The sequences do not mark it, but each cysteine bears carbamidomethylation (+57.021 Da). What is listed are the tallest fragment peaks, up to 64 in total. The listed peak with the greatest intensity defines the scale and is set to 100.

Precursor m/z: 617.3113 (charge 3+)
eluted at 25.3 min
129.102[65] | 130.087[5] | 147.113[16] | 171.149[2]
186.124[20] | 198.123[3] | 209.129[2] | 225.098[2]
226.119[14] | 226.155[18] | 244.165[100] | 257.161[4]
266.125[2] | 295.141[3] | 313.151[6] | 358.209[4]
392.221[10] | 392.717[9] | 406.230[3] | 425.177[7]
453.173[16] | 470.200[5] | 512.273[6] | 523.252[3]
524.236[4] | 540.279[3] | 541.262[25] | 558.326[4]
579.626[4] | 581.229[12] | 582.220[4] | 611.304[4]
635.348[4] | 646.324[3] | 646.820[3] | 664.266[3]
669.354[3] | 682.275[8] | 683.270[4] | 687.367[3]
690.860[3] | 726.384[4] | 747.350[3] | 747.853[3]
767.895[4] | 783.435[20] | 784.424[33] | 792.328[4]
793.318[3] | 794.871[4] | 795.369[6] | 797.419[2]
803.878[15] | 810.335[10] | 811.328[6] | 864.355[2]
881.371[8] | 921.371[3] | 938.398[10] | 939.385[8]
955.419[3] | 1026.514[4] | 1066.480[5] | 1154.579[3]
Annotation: 147.113 (y1 +K), 244.165 (y2 +P), 358.209 (y3 +N), 558.326 (y5 +SL), 783.435 (y7 +PQ), 392.221 (y7^2), 582.220 (b5), 683.270 (b6 +T), 811.328 (b7 +Q), 939.385 (b9 +AG), 470.200 (b9^2), 803.878 (b15^2), 129.102 (y1-18), 130.087 (y1-17), 226.155 (y2-18), 669.354 (y6-17), 793.318 (b7-18), 864.355 (b8-18), 921.371 (b9-18), 794.871 (b15-18^2), 795.369 (b15-17^2), 611.304 (parent-18^3), 257.161 (internal-AGK), 295.141 (internal-PQS-18), 313.151 (internal-PQS), 540.279 (internal-PQSLN)
Plausible peptides: {"(carb)-ASDHQTQAGKPQSLNPK": 0.85}
Mods: carbamylation on the N-terminus
Chemical formula: C76H124N26O28
Calculated monoisotopic mass: 1848.9078 Da
Mass error: +2.3 ppm
Explained intensity: 56%
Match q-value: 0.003
From protein: Beta-crystallin B2 (CRYBB2, P43320)
Species: Homo sapiens
Order not shown by the fragments: A1-Q5, A8-G9, P11-Q12, S13-L14

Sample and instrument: Sample species: Homo sapiens. Sample details: material: lens fiber cells; extract: urea-insoluble fraction; lens region: cortex. Proteins were proteolysed with trypsin. The spectra come from Q Exactive, and fragmentation was by HCD.